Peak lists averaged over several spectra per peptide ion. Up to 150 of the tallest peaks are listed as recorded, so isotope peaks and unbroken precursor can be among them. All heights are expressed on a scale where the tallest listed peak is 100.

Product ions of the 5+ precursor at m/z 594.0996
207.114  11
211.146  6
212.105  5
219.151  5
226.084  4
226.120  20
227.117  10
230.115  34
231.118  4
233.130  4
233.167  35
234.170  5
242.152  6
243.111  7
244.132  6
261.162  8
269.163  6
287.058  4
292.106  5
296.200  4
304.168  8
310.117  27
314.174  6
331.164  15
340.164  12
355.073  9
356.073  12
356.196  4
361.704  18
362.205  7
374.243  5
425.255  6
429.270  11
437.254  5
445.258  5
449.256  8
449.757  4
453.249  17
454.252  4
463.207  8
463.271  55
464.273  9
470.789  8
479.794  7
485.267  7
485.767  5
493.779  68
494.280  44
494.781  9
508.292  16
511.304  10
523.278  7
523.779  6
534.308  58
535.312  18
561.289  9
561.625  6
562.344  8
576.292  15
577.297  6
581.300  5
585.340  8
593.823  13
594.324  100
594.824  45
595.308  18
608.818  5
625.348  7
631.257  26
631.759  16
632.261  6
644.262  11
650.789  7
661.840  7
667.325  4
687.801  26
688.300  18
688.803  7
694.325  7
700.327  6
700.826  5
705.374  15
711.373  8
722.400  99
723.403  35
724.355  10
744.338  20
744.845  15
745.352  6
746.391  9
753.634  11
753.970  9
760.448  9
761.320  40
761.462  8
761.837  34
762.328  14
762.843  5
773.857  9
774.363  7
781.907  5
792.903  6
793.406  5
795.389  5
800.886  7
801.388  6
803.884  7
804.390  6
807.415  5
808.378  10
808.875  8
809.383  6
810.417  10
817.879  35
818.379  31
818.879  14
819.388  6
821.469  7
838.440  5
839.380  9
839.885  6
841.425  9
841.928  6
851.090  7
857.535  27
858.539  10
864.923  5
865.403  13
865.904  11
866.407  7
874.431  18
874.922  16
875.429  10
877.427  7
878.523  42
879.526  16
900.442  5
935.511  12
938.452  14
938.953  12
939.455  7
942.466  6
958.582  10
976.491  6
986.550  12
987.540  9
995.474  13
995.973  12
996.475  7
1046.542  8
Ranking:
- GVFISYQNRHNMDDILQNVPNHNIK 90%
Calculated mass: 2965.4617 Da
Bonds covered: 9 of 24
Protein's organism: Escherichia coli
Stretches of unproven order: G1-F3, I4-M12, I15-Q17, N23-K25
Ions assigned:
- b3, 304.168
- y6(2+), 361.704
- y6(2+) 13C, 362.205
- y3, 374.243
- y4, 511.304
- y5, 625.348
- y6-17, 705.374
- y6, 722.400
- y6 13C, 723.403
- b12(2+), 724.355
- y7, 821.469
- b14(2+), 839.380
- b14(2+) 13C, 839.885
- y15-17(2+), 874.431
- y15-17(2+) 13C, 874.922
- y15-17(2+) 13C2, 875.429
- y8, 935.511
- y16-18(2+), 942.466
- y9-17, 1046.542

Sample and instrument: This sample is of Escherichia coli origin. MS2 fragmentation method: HCD.